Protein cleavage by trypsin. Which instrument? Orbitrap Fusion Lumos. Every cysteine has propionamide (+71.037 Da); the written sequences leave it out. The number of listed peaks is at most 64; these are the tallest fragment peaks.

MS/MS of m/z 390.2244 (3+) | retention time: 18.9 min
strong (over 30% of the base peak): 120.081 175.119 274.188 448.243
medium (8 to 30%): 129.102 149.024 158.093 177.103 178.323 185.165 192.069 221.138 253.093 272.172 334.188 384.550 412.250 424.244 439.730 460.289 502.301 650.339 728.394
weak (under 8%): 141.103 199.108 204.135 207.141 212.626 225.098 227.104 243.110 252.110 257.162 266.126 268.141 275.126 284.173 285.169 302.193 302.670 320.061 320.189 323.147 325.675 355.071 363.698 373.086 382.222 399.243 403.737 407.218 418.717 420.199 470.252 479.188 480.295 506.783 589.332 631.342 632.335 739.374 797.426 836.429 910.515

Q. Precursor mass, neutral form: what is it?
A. The m/z less the proton mass (1.00728), all multiplied by 3, is 1167.651 Da.

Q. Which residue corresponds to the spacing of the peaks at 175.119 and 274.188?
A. The residue mass of valine (V) is 99.068, which matches the gap of 99.069.

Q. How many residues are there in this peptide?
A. Length: 9 residues.

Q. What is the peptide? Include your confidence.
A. RQRPELDVR
Estimated probability: 0.99
Not ruled out: n/a

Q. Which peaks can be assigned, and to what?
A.
| m/z | ion |
|---|---|
| 158.09 | y1-NH3 |
| 175.12 | y1 |
| 199.11 | int. PE-CO |
| 212.63 | b3-NH3^2+ |
| 221.14 | b3^2+ |
| 227.10 | int. PE |
| 257.16 | y2-NH3 |
| 268.14 | b2-NH3 |
| 274.19 | y2 |
| 285.17 | b2 |
| 325.68 | b5-NH3^2+ |
| 334.19 | b5^2+ |
| 382.22 | int. QRP |
| 384.55 | prec-NH3^3+ |
| 424.24 | b3-NH3 |
| 439.73 | b7-NH3^2+ |
| 448.24 | b7^2+ |
| 502.30 | y4 |
| 506.78 | y8^2+ |
| 631.34 | y5 |
| 650.34 | b5-NH3 |
| 728.39 | y6 |